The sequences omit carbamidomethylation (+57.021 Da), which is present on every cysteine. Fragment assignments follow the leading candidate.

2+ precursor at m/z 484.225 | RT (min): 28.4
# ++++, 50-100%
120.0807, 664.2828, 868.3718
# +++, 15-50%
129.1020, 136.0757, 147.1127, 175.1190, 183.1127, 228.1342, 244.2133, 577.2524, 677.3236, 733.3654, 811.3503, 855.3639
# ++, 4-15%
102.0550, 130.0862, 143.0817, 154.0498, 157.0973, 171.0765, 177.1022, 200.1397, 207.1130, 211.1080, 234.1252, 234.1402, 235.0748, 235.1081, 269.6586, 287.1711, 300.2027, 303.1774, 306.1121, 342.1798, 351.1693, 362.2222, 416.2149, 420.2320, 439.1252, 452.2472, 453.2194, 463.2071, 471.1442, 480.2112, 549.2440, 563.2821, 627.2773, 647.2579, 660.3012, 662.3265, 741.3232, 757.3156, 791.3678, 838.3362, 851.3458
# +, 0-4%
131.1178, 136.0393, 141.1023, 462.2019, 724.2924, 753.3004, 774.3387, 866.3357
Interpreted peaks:
m/z 175.1190: y1 +R
m/z 303.1774: y2 +Q
m/z 463.2071: y3 +C
m/z 577.2524: y4 +N
m/z 664.2828: y5 +S
m/z 811.3503: y6 +F
m/z 868.3718: y7 +G
m/z 157.0973: b2 +VG
m/z 851.3458: y7-NH3
m/z 647.2579: b6-H2O
m/z 129.1020: a2
m/z 207.1130: internal FS-CO
m/z 235.1081: internal FS
m/z 120.0807: Imm-F
Call: VGFSNCQR (confident, 99%)
Molecular formula: C39H62N14O13S | Monoisotopic mass: 966.4341 Da | Intensity explained: 45% | Backbone bonds with an ion: 7 of 7 | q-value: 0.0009

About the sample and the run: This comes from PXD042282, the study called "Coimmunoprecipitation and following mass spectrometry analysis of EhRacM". organism=Entamoeba histolytica HM-1:IMSS. Sample details: strain: HM-1:IMSS; material: trophozoites; genotype: empty vector (pEhEx-HA mock); treatment: DSP crosslinking; medium: BIS medium; extract: anti-HA co-immunoprecipitation eluate. Protease for the digest: trypsin. The data come from Orbitrap Fusion Lumos.